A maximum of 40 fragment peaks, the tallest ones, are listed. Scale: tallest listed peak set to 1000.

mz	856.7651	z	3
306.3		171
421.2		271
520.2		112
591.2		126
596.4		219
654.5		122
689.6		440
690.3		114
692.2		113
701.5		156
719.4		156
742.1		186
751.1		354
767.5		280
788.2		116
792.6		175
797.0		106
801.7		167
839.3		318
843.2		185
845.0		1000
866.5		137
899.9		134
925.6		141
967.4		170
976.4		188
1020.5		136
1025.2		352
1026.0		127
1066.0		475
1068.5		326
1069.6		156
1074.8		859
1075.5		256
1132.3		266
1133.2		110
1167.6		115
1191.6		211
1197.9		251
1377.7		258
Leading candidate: ELHISDPAINTPIVTTM[+15.9949]QAVDMR [99%]
Modifications: oxidation on M17
Calculated monoisotopic mass: 2567.2724 Da
Precursor error: +0.4 ppm
Share of listed intensity explained: 69%
Neutral mass: 2567.273 Da
Order not shown by the fragments: E1-I9, N10-T11, P12-I13, T16-M17
Annotation:
- 306.3: y2
- 421.2: y3
- 520.2: y4
- 591.2: y5
- 596.4: b11++
- 689.6: y12++
- 701.5: b13++
- 719.4: y6
- 742.1: b14-H2O++
- 751.1: b14++
- 792.6: b15-H2O++
- 797.0: y14++
- 801.7: b15++
- 843.2: b16-H2O++
- 925.6: b17++
- 967.4: y8
- 976.4: b9
- 1025.2: b19++
- 1066.0: b20-H2O++ or b20-NH3++
- 1068.5: y9
- 1069.6: y9 13C
- 1074.8: b20++
- 1132.3: b21++
- 1167.6: y10
- 1191.6: b11
- 1197.9: b22++
- 1377.7: y12

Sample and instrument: Organisms in this study: Bathymodiolus thermophilus and Bathymodiolus azoricus. The sample: material: gill tissue. The proteins had been digested by trypsin. Low-resolution MS/MS; allow 0.5 m/z on fragment masses.